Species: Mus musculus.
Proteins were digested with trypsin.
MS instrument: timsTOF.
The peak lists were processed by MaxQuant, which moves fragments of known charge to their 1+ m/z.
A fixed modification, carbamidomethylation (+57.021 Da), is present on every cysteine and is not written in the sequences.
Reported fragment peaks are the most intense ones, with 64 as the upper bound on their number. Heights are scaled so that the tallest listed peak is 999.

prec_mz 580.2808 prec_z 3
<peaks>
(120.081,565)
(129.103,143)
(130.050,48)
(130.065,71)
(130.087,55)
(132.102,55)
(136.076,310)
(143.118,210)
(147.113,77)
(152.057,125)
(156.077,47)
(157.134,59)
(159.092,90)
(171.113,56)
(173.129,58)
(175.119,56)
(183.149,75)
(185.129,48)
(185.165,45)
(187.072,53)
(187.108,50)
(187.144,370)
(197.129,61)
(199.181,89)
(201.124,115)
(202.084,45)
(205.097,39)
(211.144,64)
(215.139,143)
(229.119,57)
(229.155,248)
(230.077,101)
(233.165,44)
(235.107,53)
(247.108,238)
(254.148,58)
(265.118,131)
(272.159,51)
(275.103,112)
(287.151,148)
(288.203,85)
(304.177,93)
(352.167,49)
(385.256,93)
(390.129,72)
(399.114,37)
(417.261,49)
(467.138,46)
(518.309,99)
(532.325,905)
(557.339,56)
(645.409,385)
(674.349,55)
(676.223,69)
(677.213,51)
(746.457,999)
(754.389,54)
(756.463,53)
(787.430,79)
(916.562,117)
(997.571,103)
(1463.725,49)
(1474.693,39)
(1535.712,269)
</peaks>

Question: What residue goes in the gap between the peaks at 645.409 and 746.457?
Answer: A residue mass of 101.048, that of threonine (T), matches the observed gap of 101.048.

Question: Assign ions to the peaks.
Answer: 132.102 -> y1, 229.155 -> y2, 385.256 -> y3, 532.325 -> y4, 645.409 -> y5, 746.457 -> y6, 916.562 -> y8, 211.144 -> y2-H2O, 275.103 -> b2-H2O, 390.129 -> b3-H2O, 676.223 -> b6-H2O, 265.118 -> a2, 143.118 -> internal-GI-CO, 171.113 -> internal-GI, 187.072 -> internal-GE, 187.144 -> internal-IT-CO, 197.129 -> internal-IT-H2O, 202.084 -> internal-DN-CO, 215.139 -> internal-IT, 230.077 -> internal-DN, 254.148 -> internal-GIT-H2O, 272.159 -> internal-GIT, 304.177 -> internal-FR, 417.261 -> internal-IFR, 518.309 -> internal-TIFR, 120.081 -> immonium F, 136.076 -> immonium Y

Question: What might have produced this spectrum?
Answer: EYDDNGEGITIFRPL
Confidence: 99%
Other candidates: none

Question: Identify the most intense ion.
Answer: m/z 746.457 is labelled y6, which refers to the last 6 residues (TIFRPL), charge 1+.